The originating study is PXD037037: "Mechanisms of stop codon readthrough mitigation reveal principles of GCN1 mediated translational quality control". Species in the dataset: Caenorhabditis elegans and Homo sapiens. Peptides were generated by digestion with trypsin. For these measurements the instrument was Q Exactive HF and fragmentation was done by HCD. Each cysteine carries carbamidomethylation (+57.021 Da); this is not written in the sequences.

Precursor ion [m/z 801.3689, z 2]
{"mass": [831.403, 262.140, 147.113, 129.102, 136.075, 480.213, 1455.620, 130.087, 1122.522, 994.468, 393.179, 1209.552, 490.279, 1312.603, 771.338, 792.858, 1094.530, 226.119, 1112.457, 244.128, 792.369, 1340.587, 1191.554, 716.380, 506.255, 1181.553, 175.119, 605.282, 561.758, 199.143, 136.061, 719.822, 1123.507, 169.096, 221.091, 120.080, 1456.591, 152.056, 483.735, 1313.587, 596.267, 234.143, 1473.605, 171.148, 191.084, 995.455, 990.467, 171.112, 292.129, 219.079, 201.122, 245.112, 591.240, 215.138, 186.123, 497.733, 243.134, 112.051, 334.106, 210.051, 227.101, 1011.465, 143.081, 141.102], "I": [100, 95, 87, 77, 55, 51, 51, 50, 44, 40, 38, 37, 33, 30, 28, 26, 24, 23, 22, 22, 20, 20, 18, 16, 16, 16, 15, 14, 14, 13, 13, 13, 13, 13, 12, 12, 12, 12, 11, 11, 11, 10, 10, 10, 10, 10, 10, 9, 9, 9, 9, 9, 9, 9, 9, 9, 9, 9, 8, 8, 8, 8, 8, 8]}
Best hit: YGLRPEDYQSMDK, probability 99%
Molecular formula: C69H104N18O24S
Calculated monoisotopic mass: 1600.7192 Da
Precursor error: +2.6 ppm
Intensity explained: 80%
Bond coverage: 10 of 12
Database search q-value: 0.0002
Protein's organism: Caenorhabditis elegans
Neutral mass: 1600.723 Da
Order taken from the database: L3-R4, P5-E6
Peak identities: b7+ (831.403), y2+ (262.140), y1+ (147.113), y1-H2O+ (129.102), immonium Y (136.075), y4+ (480.213), b12+ (1455.620), y1-NH3+ (130.087), b9+ (1122.522), b8+ (994.468), y3+ (393.179), b10+ (1209.552), b4+ (490.279), a11+ (1312.603), y6+ (771.338), parent-NH3++ (792.858), a9+ (1094.530), y9+ (1112.457), y2-H2O+ (244.128), parent-H2O++ (792.369), b11+ (1340.587), b10-H2O+ (1191.554), b6+ (716.380), a10+ (1181.553), b10++ (605.282), b9++ (561.758), y12++ (719.822), b2+ (221.091), b10-H2O++ (596.267), int. SM-CO (191.084), int. GL (171.112), int. YQ (292.129), int. SM (219.079), y2-NH3+ (245.112), y5-NH3+ (591.240), b8++ (497.733), int. SMD (334.106), int. PE (227.101)